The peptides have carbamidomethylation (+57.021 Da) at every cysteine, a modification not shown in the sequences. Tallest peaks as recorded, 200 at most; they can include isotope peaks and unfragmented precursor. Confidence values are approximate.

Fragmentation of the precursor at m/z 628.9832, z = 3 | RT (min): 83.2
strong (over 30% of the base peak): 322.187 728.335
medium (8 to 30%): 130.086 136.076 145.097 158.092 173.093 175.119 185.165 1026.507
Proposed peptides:
1. TALKDIDADTLGAYDFR, probability 90%
PTMs: none
Chemical formula: C83H129N21O29
Share of listed intensity explained: 92%
Backbone bonds with an ion: 4 of 16
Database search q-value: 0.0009
Measured neutral mass: 1883.928 Da
Stretches of unproven order: T1-A2, L3-L11, G12-D15
Peak annotations: imm. Y at 136.076, a2 at 145.097, y1-NH3 at 158.092, b2 at 173.093, y1 at 175.119, y2 at 322.187, y6 at 728.335, b10-H2O at 1026.507

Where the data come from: Species sampled: Microbacterium sp. LEw-1055. Sample details: strain: Viu22. enzyme=trypsin. Instrument: Q Exactive HF.